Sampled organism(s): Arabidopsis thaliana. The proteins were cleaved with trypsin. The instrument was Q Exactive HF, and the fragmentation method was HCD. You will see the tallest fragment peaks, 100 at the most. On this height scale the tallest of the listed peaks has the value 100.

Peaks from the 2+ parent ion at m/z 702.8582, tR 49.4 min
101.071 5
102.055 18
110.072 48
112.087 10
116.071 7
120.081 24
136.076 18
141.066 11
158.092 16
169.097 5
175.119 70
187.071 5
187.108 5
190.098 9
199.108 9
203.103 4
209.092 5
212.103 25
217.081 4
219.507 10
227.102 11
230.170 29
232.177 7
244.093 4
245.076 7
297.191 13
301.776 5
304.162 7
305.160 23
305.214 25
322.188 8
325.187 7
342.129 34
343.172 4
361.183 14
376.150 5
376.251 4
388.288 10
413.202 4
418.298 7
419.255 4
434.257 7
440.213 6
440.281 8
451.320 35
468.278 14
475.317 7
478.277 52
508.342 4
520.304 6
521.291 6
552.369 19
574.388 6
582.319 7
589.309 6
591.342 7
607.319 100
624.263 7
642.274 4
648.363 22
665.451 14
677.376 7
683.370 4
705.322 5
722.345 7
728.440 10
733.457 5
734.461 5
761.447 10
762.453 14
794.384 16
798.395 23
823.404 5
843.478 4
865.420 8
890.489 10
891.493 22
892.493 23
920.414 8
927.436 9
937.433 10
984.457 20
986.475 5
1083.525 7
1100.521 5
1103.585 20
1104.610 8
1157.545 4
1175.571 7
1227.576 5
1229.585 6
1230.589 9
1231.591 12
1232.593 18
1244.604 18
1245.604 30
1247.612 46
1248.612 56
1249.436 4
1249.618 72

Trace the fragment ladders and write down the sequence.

Precursor record: m/z 702.8582 | charge 2+ | neutral mass 1403.702 Da.

y series from the C-terminal end, starting value H2O + H+ (19.018):
y1 175.119: +156.101 = R
y2 322.188: +147.069 = F
y? 478.277: +156.089 = a gap that may be R, or G + V (this step gives no order)
y? 607.319: +129.042 = E
y? 722.345: +115.026 = D
y? 937.433: +215.088 = a gap that may be N + T, or Q + S (this step gives no order)
Final y -> MH+: 467.28 = Y with the terminal +304.21

b ladder from the N-terminus, baseline proton = 1.007:
b1 468.278: +467.271 = Y with the terminal +304.21
b2 582.319: +114.041 = N
b3 683.370: +101.051 = T
b4 798.395: +115.025 = D
b5 927.436: +129.041 = E
b6 984.457: +57.021 = G
b7 1083.525: +99.068 = V
b8 1230.589: +147.064 = F
Taking water and the last b ion from MH+ leaves 156.11 = R

The peptide matched here is [+304.2071]-YNTDEGVFR; its mass is calculated as 1403.701 Da.

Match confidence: 0.99
Fragment assignments: 607.319 is y5 | 175.119 is y1 | 478.277 is y4 | 305.214 is intact tag | 120.081 is F immonium | 798.395 is b4 | 305.160 is y2-NH3 | 984.457 is b6 | 136.076 is Y immonium | 1232.593 is b8 iso2 | 102.055 is E immonium | 158.092 is y1-NH3 | 468.278 is b1 | 1231.591 is b8 iso1 | 112.087 is R-NH3 immonium | 937.433 is y8 | 927.436 is b5 | 1230.589 is b8 | 322.188 is y2 | 920.414 is y8-NH3 | 440.281 is a1 | 582.319 is b2 | 722.345 is y6 | 304.162 is y5²⁺ | 1083.525 is b7 | 589.309 is y5-H2O | 705.322 is y6-NH3 | 683.370 is b3